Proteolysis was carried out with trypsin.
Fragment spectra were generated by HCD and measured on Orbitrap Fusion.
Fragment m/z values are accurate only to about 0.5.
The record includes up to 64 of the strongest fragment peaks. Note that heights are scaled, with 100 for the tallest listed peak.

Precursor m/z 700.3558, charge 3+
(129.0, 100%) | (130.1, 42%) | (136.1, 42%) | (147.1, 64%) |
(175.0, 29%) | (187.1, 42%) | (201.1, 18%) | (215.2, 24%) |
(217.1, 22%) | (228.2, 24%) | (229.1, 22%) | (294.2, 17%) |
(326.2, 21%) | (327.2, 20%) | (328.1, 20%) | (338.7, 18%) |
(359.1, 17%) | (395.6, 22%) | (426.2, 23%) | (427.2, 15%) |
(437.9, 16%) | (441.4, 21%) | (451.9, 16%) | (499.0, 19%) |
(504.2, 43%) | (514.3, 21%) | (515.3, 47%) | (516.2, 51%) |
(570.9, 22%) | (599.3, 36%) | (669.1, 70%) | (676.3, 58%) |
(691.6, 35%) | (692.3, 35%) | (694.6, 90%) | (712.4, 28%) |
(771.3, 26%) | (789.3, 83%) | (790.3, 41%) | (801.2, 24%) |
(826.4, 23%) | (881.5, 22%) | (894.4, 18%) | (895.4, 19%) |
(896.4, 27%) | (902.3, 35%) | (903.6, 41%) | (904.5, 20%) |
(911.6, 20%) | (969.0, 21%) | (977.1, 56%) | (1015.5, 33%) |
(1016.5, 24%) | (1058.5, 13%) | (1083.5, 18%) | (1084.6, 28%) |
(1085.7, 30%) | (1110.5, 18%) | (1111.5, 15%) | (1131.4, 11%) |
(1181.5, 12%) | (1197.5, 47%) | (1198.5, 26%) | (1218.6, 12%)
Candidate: QRYLDLISNDESRNTFK 99%
Molecular formula: C90H143N27O31
Error: +0.6 ppm
Backbone bonds with an ion: 9 of 16
Neutral mass: 2098.046 Da
Peaks accounted for: 147.1 [y1], 294.2 [y2], 881.5 [y7], 441.4 [y7++], 499.0 [y8++], 1110.5 [y9], 1197.5 [y10], 599.3 [y10++], 712.4 [y12++], 826.4 [y14++], 676.3 [b5], 338.7 [b5++], 789.3 [b6], 902.3 [b7], 451.9 [b7++], 1218.6 [b10], 903.6 [b15++], 977.1 [b16++], 129.0 [y1-H2O], 771.3 [b6-H2O], 894.4 [b15-H2O++], 694.6 [prec-H2O+++], 136.1 [imm Y], 790.3 [b6 13C], 1111.5 [y9 13C], 1198.5 [y10 13C]